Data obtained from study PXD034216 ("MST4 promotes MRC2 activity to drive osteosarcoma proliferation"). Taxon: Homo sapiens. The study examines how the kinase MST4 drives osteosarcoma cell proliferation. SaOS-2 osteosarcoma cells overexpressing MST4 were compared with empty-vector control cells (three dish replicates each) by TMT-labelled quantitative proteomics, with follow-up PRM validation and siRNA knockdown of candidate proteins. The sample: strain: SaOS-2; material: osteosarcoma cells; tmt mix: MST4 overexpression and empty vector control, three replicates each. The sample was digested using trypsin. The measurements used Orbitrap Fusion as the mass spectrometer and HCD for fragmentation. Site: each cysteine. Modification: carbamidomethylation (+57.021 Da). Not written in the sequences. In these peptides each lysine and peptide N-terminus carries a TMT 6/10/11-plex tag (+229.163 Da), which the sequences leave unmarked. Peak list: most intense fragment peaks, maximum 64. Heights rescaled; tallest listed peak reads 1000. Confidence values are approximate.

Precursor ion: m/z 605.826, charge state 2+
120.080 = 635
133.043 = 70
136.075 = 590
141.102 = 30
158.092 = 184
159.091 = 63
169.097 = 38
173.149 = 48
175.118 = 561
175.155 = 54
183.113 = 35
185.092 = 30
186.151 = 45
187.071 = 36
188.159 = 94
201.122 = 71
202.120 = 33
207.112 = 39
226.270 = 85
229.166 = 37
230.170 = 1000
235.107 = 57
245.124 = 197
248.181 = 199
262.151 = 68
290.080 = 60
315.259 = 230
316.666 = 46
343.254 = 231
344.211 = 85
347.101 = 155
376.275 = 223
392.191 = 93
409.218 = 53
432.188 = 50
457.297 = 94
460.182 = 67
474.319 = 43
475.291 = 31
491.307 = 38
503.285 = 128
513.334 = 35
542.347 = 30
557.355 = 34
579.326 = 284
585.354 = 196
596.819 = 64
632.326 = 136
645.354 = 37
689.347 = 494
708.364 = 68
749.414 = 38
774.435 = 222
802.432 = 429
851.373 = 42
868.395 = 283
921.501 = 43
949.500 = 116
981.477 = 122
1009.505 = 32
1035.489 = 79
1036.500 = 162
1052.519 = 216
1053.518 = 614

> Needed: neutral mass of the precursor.
1209.637 Da, from (m/z − 1.00728) × 2.

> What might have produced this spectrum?
ICEGLFSR
Certainty: confident

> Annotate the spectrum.
cleaved tag 230.170
F immonium 120.080
y1 175.118
b4 689.347
b5 802.432
y5 579.326
y7 868.395
b1 343.254
a1 315.259
a5 774.435
y2-17 245.124
y1-17 158.092
int. CEG 347.101
b3 632.326
b2 503.285
b6 949.500
y3-17 392.191
C(cam) immonium 133.043
y6 708.364
y2 262.151
int. CEGL 460.182
precursor-18(2+) 596.819
int. CE 290.080
int. FS 235.107
y3 409.218
a6 921.501
y7-17 851.373
int. FS-28 207.112
int. EG 187.071
a2 475.291

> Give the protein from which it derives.
Kinesin-like protein KIF16B (KIF16B, Q96L93), residues 125 to 132.

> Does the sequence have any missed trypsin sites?
Zero missed sites.